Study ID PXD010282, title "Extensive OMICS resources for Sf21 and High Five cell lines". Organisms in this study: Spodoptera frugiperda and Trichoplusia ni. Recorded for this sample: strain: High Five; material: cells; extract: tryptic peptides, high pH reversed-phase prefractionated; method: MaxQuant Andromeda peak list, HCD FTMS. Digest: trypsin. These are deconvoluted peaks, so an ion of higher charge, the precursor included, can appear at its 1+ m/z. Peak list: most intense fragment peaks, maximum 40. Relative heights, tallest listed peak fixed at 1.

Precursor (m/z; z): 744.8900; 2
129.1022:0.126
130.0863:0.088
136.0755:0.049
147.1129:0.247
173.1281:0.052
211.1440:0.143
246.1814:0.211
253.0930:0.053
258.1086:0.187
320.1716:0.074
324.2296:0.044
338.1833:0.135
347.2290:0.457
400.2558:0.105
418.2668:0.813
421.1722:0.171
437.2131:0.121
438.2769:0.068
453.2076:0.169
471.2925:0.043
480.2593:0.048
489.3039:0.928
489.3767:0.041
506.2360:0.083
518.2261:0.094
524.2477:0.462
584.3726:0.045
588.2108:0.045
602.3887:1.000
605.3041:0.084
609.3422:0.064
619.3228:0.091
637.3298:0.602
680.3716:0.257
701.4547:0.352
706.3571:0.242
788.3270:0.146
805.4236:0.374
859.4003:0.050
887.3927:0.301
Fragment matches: 129.1022 [y1-H2O] | 130.0863 [y1-NH3] | 147.1129 [y1] | 173.1281 [a2] | 246.1814 [y2] | 253.0930 [int(HD)] | 320.1716 [b3-H2O] | 338.1833 [b3] | 347.2290 [y3] | 400.2558 [y4-H2O] | 418.2668 [y4] | 437.2131 [int(LHDA)] | 453.2076 [b4] | 471.2925 [y5-H2O] | 489.3039 [y5] | 506.2360 [b5-H2O] | 524.2477 [b5] | 584.3726 [y6-H2O] | 602.3887 [y6] | 619.3228 [b6-H2O] | 637.3298 [b6] | 701.4547 [y7] | 788.3270 [b7] | 859.4003 [a8] | 887.3927 [b8]
Matches:
- SLHDALC[+47.9847]VLAATVK (prob. 90%)
Formula: C63H109N17O22S | Error: +0.0 ppm | Explained intensity: 78% | Order not shown by the fragments: S1-H3